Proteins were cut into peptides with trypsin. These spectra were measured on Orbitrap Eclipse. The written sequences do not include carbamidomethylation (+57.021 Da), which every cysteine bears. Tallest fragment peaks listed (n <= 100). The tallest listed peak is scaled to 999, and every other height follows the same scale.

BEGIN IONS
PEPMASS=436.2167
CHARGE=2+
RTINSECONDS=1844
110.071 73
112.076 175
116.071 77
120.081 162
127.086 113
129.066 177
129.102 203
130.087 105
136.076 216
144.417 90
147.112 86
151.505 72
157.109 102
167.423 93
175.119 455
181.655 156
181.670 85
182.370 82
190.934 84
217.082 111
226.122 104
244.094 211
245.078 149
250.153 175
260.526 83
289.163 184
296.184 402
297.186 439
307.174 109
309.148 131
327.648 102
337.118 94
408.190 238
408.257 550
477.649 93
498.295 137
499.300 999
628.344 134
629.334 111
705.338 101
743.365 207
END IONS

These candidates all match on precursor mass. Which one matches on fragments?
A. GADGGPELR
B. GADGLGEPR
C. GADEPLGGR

Option C: GADEPLGGR. Matched b and y ions: 5 for A, 5 for B and 8 for C.

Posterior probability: 99%
Peak labels: 175.119 y1; 289.163 y3; 499.300 y5; 250.153 y5++; 628.344 y6; 743.365 y7; 129.066 b2; 244.094 b3; 157.109 y1-H2O